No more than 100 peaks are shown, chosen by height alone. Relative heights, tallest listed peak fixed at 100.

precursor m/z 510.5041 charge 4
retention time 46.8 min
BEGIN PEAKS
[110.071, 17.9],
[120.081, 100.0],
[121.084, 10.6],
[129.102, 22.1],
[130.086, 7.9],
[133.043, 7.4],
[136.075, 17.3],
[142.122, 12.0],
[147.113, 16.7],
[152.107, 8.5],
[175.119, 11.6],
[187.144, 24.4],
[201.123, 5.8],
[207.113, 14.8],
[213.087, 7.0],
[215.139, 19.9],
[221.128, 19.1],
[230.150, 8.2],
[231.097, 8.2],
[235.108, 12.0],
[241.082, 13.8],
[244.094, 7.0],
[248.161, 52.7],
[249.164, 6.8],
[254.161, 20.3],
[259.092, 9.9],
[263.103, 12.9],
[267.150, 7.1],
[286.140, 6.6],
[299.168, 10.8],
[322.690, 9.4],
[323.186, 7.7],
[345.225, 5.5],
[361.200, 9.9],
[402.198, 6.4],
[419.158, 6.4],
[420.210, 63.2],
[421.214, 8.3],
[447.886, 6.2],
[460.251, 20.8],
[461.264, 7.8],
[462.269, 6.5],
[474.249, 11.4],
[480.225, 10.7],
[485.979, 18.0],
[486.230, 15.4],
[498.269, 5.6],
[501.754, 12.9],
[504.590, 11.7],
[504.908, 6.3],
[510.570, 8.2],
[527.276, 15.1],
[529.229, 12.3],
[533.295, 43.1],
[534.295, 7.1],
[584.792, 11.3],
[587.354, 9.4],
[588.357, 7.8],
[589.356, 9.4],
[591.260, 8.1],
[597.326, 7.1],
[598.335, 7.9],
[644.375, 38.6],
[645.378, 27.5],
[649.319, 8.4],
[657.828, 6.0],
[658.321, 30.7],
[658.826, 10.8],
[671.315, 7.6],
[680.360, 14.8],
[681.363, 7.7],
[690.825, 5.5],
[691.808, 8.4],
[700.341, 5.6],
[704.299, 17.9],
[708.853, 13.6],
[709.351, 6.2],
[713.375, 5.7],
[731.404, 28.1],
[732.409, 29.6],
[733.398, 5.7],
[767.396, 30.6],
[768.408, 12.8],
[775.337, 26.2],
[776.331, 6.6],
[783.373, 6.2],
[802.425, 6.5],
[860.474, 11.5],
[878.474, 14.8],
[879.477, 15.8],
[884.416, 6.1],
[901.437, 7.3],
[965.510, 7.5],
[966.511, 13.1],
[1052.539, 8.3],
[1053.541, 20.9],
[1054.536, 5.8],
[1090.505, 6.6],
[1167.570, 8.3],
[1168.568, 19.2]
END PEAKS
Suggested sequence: EETGGKKDDQALSFLGDTK (confidence 99%)
Mods: none
Chemical formula: C86H139N23O34
Theoretical neutral mass: 2037.9855 Da
Intensity explained: 33%
Bond coverage: 7 of 18
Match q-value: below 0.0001
Precursor neutral mass: 2037.987 Da
Peaks accounted for: 120.081 = immonium F; 121.084 = immonium F isotope; 129.102 = y1-H2O; 130.086 = y1-NH3; 147.113 = y1; 230.150 = y2-H2O; 231.097 = a2; 241.082 = b2-H2O; 248.161 = y2; 249.164 = y2 isotope; 259.092 = b2; 267.150 = y5++; 286.140 = LGD internal; 402.198 = y4-H2O; 420.210 = y4; 421.214 = y4 isotope; 533.295 = y5; 534.295 = y5 isotope; 671.315 = b13-H2O++; 680.360 = y6; 681.363 = y6 isotope; 767.396 = y7

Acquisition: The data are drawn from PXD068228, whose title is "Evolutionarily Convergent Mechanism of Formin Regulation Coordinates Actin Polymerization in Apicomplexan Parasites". Source species: Toxoplasma gondii ME49. Sample details: strain: ME49; extract: in-gel tryptic digest. Proteolytic enzyme: trypsin. The instrument was Orbitrap Eclipse.